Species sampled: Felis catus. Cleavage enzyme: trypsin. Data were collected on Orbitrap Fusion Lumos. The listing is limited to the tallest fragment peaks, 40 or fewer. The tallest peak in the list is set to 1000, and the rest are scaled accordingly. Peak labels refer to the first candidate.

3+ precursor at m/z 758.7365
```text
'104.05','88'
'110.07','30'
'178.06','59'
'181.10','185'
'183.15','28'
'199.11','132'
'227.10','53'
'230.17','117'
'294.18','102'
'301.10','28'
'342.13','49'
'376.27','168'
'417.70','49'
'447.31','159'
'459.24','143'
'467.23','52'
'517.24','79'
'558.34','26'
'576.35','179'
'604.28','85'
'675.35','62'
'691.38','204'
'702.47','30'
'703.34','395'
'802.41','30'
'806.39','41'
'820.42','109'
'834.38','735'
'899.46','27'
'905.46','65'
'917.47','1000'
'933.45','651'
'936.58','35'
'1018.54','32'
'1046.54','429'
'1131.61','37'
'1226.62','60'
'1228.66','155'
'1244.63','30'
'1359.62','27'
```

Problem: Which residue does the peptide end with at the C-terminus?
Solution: Residue: lysine (K).

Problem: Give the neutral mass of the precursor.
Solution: Neutral mass = 3 × (m/z − 1.00728) = 2273.188 Da.

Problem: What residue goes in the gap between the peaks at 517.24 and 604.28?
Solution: That is a gap of 87.04, so it matches serine (S) (residue mass 87.03).

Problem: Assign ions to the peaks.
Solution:
mz,ion
376.27,y1
447.31,y2
576.35,y3
691.38,y4
820.42,y5
917.47,y6
459.24,y6++
1131.61,y8
1228.66,y9
517.24,b3
604.28,b4
703.34,b5
834.38,b6
933.45,b7
1046.54,b8
1244.63,b10
558.34,y3-H2O
802.41,y5-H2O
899.46,y6-H2O
1226.62,b10-H2O
675.35,a5
806.39,a6
905.46,a7
1018.54,a8
181.10,int(PT-H2O)
199.11,int(PT)
227.10,int(PE)
342.13,int(PED)
104.05,imm M
230.17,cleaved tag

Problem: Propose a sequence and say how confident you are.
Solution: (tmt)-DGDSVMVLPTIPEDEAK(tmt), almost certain

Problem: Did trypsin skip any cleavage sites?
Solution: No missed sites.

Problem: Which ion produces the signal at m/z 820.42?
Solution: That's y5 at m/z 820.42, in other words the last 5 residues (EDEAK), charge 1+.

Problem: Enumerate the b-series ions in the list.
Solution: b3, b4, b5, b6, b7, b8 and b10.